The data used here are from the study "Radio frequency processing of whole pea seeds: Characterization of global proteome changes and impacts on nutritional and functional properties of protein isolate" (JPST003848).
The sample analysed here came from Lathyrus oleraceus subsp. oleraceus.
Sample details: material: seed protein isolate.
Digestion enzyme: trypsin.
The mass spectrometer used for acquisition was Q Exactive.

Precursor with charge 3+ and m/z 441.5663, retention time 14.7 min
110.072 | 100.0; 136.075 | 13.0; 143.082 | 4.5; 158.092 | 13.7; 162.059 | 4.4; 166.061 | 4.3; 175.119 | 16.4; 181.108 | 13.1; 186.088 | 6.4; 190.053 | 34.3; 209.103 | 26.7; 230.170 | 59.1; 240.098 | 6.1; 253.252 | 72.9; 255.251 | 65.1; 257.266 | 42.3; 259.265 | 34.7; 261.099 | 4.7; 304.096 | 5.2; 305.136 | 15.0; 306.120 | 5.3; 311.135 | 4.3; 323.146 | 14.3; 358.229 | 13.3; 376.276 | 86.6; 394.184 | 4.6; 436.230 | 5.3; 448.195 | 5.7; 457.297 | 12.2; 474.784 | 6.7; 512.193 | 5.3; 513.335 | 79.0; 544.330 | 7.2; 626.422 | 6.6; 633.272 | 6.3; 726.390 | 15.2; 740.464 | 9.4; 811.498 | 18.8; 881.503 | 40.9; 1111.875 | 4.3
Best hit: (ac)-M(ox)NAHANLHK(tmt) (prob. 0.99)
Modifications: acetylation on the N-terminus, oxidation on M1 and a TMT 6/10/11-plex tag on K9
Calculated mass: 1321.6764 Da
Mass error: +0.5 ppm
Explained intensity: 52%
Cleavages seen: 8 of 8
From protein: protein-serine/threonine phosphatase (KIW84_072364, A0A9D4ZU94)
Annotated peaks:
110.072 | 100.0 [H immonium]; 136.075 | 13.0 [?]; 143.082 | 4.5 [?]; 158.092 | 13.7 [?]; 162.059 | 4.4 [a1]; 166.061 | 4.3 [?]; 175.119 | 16.4 [?]; 181.108 | 13.1 [?]; 186.088 | 6.4 [?]; 190.053 | 34.3 [b1]; 209.103 | 26.7 [?]; 230.170 | 59.1 [whole tag]; 240.098 | 6.1 [b2-CH4SO]; 253.252 | 72.9 [?]; 255.251 | 65.1 [?]; 257.266 | 42.3 [?]; 259.265 | 34.7 [?]; 261.099 | 4.7 [?]; 304.096 | 5.2 [b2]; 305.136 | 15.0 [?]; 306.120 | 5.3 [?]; 311.135 | 4.3 [b3-CH4SO]; 323.146 | 14.3 [internal-NAH]; 358.229 | 13.3 [?]; 376.276 | 86.6 [y1]; 394.184 | 4.6 [internal-NAHA]; 436.230 | 5.3 [internal-HANL]; 448.195 | 5.7 [b4-CH4SO]; 457.297 | 12.2 [?]; 474.784 | 6.7 [y6^2]; 512.193 | 5.3 [b4]; 513.335 | 79.0 [y2]; 544.330 | 7.2 [?]; 626.422 | 6.6 [y3]; 633.272 | 6.3 [b6-CH4SO]; 726.390 | 15.2 [?]; 740.464 | 9.4 [y4]; 811.498 | 18.8 [y5]; 881.503 | 40.9 [?]; 1111.875 | 4.3 [?]